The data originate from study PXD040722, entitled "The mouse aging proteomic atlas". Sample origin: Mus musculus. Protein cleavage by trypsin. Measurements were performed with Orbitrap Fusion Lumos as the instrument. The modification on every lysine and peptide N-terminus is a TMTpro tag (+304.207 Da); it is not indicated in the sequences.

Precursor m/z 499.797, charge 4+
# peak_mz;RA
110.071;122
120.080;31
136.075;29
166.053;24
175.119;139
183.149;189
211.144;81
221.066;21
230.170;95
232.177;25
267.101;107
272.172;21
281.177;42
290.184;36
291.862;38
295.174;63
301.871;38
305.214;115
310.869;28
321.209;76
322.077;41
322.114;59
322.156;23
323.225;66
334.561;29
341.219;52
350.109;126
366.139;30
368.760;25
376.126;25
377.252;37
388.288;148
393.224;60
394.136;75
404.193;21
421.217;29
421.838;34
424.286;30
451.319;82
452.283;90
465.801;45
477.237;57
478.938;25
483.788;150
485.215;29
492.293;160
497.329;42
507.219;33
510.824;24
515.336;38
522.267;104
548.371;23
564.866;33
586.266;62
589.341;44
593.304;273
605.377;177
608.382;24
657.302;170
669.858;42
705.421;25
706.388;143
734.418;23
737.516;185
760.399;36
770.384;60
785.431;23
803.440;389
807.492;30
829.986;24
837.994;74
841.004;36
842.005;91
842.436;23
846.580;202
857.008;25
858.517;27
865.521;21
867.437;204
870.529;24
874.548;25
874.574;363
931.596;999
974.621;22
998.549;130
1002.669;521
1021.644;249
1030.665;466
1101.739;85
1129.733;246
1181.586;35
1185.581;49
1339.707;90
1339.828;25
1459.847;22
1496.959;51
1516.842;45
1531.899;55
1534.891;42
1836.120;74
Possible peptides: {"KHGVVPLATYM[+15.9949]R": "near certain, 99%"}
PTMs: oxidation on M11 | Molecular formula: C78[13C]14H152N20[15N]4O22S | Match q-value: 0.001 | Protein match: Large ribosomal subunit protein eL21 (Rpl21, O09167) | Order not shown by the fragments: none
Peak identities: 110.071 imm(H), 136.075 imm(Y), 175.119 y1, 305.214 intact tag, 322.156 y2, 377.252 b5+++, 393.224 internal-HGVV, 421.217 y3-CH4SO, 485.215 y3, 522.267 y4-CH4SO, 586.266 y4, 593.304 y5-CH4SO, 657.302 y5, 706.388 y6-CH4SO, 737.516 b1, 770.384 y6, 803.440 y7-CH4SO, 846.580 a2, 867.437 y7, 874.574 b2, 931.596 b3, 1002.669 a4, 1030.665 b4, 1101.739 a5, 1129.733 b5